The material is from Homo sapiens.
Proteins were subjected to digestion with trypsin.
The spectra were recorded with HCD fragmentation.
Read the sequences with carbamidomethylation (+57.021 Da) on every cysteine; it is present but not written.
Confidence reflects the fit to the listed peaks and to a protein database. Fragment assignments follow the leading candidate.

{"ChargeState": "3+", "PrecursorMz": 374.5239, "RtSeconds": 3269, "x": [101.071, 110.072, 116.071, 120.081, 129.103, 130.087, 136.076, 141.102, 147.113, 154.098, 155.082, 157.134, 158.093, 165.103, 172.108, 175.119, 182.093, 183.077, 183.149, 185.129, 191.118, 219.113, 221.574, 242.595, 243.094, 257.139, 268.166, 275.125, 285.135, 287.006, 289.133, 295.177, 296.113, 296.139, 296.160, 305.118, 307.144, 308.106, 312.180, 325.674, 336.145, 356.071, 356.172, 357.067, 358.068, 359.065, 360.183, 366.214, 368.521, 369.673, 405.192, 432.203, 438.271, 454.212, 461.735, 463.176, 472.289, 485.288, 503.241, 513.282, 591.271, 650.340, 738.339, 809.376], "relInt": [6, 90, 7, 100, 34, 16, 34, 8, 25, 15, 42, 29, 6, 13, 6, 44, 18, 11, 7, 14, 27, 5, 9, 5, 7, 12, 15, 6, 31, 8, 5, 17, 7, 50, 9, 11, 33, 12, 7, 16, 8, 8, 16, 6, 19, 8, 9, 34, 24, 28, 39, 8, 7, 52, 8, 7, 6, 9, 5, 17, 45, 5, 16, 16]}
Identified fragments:
ion	m/z
y1 +K	147.11
y2 +C	307.14
y3 +F	454.21
y4 +H	591.27
y4++	296.14
y5 +F	738.34
y5++	369.67
y6 +A	809.38
y6++	405.19
y7++ +L	461.74
y1-H2O	129.10
y1-NH3	130.09
y2-H2O	289.13
b2-H2O	182.09
b2-NH3	183.08
b3-H2O	295.18
b3-NH3	296.16
b4-H2O	366.21
b5-H2O	513.28
b6-H2O	650.34
b6-H2O++	325.67
a1	101.07
a2	172.11
prec-H2O+++	368.52
int(AL-CO)	157.13
int(AL)	185.13
int(AF-CO)	191.12
int(AF)	219.11
int(FH-CO)	257.14
int(FH)	285.14
int(FC)	308.11
int(AFH)	356.17
int(FHF)	432.20
int(AFHF)	503.24
H immonium	110.07
F immonium	120.08
Shortlist:
1. QALAFHFCK, probability 99%
PTMs: only the fixed ones
Elemental formula: C52H76N14O12S
Precursor error: +1.0 ppm
Share of listed intensity explained: 72%
Bonds covered: 7 of 8
Source protein: Ankyrin repeat domain-containing protein 50 (ANKRD50, Q9ULJ7)
Protein's organism: Homo sapiens
Precursor neutral mass: 1120.550 Da
Stretches of unproven order: Q1-A2